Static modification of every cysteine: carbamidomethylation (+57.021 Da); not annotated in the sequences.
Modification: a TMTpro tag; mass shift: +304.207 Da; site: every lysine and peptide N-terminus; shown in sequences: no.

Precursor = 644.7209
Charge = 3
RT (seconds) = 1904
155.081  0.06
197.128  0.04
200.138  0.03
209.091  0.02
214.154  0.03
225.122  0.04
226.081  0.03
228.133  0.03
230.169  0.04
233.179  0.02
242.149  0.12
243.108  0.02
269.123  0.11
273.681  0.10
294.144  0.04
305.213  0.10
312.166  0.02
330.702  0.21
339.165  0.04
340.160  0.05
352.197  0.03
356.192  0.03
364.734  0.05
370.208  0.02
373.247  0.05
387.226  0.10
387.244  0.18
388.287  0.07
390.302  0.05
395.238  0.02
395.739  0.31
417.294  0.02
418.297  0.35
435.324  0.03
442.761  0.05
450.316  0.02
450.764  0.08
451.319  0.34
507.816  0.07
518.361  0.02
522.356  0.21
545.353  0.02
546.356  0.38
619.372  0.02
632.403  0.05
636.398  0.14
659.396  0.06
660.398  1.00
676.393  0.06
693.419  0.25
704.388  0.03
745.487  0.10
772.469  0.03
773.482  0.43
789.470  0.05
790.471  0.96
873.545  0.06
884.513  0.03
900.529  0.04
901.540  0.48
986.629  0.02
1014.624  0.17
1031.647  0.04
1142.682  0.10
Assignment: LQNLQLQPGNAK
Assignment confidence: confident, 99%
Calculated monoisotopic mass: 1931.1449 Da
Explained intensity: 80%
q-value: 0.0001
Protein's organism: Homo sapiens
Order not shown by the fragments: none
Fragment ions:
451.319,y1
522.356,y2
636.398,y3
693.419,y4
790.471,y5
395.739,y5(2+)
418.297,b1
546.356,b2
660.398,b3
773.482,b4
901.540,b5
1014.624,b6
1142.682,b7
619.372,y3-NH3
676.393,y4-NH3
387.226,y5-NH3(2+)
884.513,b5-NH3
390.302,a1
518.361,a2
632.403,a3
745.487,a4
873.545,a5
986.629,a6
155.081,internal PG
200.138,internal NL-CO
214.154,internal LQ-CO
228.133,internal NL
242.149,internal LQ
243.108,internal QN
269.123,internal PGN
340.160,internal PGNA
356.192,internal QNL
370.208,internal QLQ
305.213,cleaved tag

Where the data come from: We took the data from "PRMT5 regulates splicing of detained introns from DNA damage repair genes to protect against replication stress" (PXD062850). The biological source of the sample is Homo sapiens. Sample conditions: material: Merkel cell carcinoma cells. The proteins had been digested by trypsin. The spectra come from Orbitrap Eclipse, and fragmentation was by HCD.